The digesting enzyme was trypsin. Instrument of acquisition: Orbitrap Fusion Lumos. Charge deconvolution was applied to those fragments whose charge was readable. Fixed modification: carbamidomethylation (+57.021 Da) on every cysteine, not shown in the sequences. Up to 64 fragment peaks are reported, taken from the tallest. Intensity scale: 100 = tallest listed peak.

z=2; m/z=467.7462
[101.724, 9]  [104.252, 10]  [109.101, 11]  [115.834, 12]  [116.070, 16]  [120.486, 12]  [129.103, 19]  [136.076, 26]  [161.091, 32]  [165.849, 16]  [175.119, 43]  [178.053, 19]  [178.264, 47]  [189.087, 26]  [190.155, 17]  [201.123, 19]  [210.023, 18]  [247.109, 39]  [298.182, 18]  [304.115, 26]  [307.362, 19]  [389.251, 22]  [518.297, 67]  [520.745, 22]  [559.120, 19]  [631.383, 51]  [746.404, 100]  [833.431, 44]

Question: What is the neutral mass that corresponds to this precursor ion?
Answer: Neutral mass: 933.478 Da; formula: (m/z − 1.00728) × 2.

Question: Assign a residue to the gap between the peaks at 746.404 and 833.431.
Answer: A residue mass of 87.032, that of serine (S), matches the observed gap of 87.027.

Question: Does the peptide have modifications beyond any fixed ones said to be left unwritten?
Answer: None.

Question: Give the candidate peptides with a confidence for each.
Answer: {"TSDLETLR": "99%"}

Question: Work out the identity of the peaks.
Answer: 161.091 is a2, 175.119 is y1, 189.087 is b2, 304.115 is b3, 389.251 is y3, 518.297 is y4, 631.383 is y5, 746.404 is y6, 833.431 is y7

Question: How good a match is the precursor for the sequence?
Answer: The theoretical value, m/z 467.7456, yields a relative error of +1.2 ppm.

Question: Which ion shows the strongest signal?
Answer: The annotation at m/z 746.404 is y6, which stands for the last 6 residues (DLETLR), charge 1+.